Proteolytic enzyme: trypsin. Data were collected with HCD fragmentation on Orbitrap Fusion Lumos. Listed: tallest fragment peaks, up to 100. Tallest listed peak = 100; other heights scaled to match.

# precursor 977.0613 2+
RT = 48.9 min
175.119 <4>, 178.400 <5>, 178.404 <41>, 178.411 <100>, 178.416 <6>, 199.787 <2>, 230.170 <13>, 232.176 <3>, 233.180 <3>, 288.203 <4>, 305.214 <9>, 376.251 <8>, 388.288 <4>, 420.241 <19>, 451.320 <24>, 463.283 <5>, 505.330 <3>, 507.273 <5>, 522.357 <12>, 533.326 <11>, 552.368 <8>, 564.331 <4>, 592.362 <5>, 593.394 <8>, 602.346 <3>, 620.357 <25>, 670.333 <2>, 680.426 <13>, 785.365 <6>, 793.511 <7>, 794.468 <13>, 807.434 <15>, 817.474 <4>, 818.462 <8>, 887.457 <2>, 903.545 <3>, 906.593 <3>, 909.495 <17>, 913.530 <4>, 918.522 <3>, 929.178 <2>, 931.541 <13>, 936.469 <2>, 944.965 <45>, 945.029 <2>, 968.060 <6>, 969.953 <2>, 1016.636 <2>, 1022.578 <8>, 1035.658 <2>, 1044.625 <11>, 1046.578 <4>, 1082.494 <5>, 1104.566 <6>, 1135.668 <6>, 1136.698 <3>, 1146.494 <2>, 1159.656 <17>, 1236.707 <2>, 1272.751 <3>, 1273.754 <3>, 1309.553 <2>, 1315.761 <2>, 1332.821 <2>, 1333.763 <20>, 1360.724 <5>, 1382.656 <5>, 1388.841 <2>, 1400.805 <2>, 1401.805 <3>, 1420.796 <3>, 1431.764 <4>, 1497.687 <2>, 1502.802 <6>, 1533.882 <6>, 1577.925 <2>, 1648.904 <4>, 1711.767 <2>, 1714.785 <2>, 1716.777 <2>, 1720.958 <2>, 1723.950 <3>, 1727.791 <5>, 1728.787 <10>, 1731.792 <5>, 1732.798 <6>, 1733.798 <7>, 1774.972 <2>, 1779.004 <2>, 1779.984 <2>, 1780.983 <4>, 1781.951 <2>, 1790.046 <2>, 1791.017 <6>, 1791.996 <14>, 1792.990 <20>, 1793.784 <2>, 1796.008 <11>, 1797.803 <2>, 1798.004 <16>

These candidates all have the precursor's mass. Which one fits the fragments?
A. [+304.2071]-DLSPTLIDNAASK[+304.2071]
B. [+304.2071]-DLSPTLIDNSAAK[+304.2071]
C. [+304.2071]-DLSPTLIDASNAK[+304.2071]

[+304.2071]-DLSPTLIDNSAAK[+304.2071], option B. Matched b and y ions: 18 for A, 22 for B and 19 for C.

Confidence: high
Annotated peaks:
620.357: b3
451.320: y1
1333.763: y10
420.241: b1
1159.656: b8
909.495: y6
680.426: y4
931.541: b6
794.468: y5
522.357: y2
533.326: b2
1044.625: b7
305.214: tag ion
1022.578: y7
593.394: y3
818.462: b5
968.060: precursor-H2O²⁺
1502.802: b12
1533.882: y12
1135.668: y8
1360.724: b10
592.362: a3
1431.764: b11
913.530: b6-H2O
1420.796: y11
602.346: b3-H2O
505.330: a2
903.545: a6
1315.761: y10-H2O
1236.707: y9
1016.636: a7
Likely interfering peptide: [+304.2071]-SDYDM[+15.9949]VDYLNELR (2+), giving y1 175.119, y2 288.203, b2 507.273, b3 670.333, b4 785.365, y6 807.434, b7 1146.494, b8 1309.553